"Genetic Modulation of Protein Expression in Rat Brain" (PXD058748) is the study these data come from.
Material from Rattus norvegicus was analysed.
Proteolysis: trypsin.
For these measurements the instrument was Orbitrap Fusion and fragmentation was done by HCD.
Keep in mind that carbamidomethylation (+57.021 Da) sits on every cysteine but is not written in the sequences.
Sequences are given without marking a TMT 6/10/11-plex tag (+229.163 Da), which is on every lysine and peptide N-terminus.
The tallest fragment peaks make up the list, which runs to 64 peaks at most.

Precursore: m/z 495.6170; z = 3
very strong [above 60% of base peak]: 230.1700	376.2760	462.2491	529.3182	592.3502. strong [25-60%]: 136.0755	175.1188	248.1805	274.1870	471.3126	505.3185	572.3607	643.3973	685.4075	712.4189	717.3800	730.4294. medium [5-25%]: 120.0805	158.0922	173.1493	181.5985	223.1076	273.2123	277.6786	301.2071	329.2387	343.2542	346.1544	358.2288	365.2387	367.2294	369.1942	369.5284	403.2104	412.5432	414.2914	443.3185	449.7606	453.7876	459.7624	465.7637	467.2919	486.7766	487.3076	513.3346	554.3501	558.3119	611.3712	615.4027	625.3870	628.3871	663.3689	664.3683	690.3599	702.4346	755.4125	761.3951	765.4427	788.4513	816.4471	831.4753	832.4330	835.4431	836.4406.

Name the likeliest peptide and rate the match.
AGITASYSEK [99%]

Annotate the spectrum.
* 136.0755 = immonium Y
* 230.1700 = whole tag
* 273.2123 = a1
* 301.2071 = b1
* 358.2288 = b2
* 376.2760 = y1
* 443.3185 = a3
* 471.3126 = b3
* 487.3076 = y2-18
* 505.3185 = y2
* 554.3501 = b4-18
* 572.3607 = b4
* 592.3502 = y3
* 615.4027 = a5
* 625.3870 = b5-18
* 643.3973 = b5
* 702.4346 = a6
* 712.4189 = b6-18
* 730.4294 = b6
* 755.4125 = y4

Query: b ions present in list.
b1, b2, b3, b4, b5 and b6.

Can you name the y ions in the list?
y1, y2, y3 and y4.